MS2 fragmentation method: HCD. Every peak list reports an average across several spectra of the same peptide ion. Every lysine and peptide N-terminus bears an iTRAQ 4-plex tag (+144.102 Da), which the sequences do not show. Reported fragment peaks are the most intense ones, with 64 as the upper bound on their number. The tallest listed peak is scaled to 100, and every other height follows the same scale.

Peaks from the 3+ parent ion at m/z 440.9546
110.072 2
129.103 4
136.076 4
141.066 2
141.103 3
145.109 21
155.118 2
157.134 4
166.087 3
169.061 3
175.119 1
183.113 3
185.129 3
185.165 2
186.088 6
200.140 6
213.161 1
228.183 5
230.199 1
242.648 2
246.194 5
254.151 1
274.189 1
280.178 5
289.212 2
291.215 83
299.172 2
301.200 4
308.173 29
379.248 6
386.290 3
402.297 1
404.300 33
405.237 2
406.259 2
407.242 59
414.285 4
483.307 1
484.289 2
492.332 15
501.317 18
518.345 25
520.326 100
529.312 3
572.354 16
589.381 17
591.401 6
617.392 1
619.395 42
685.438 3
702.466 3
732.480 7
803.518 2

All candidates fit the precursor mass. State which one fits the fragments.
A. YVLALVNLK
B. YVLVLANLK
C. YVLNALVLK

Option B. Count the b and y ions that match: 8 for A, 11 for B and 5 for C.

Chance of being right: 99%
Ion assignments: immonium Y = 136.076 | whole tag = 145.109 | internal-LA-CO = 157.134 | internal-LA = 185.129 | internal-VL-CO = 185.165 | internal-AN = 186.088 | internal-VL = 213.161 | y1-NH3 = 274.189 | a1 = 280.178 | y1 = 291.215 | internal-LAN = 299.172 | b1 = 308.173 | a2 = 379.248 | y2-H2O = 386.290 | y2 = 404.300 | b2 = 407.242 | a3 = 492.332 | y3-NH3 = 501.317 | y3 = 518.345 | b3 = 520.326 | y4-NH3 = 572.354 | y4 = 589.381 | a4 = 591.401 | b4 = 619.395 | y5-NH3 = 685.438 | y5 = 702.466 | b5 = 732.480 | b6 = 803.518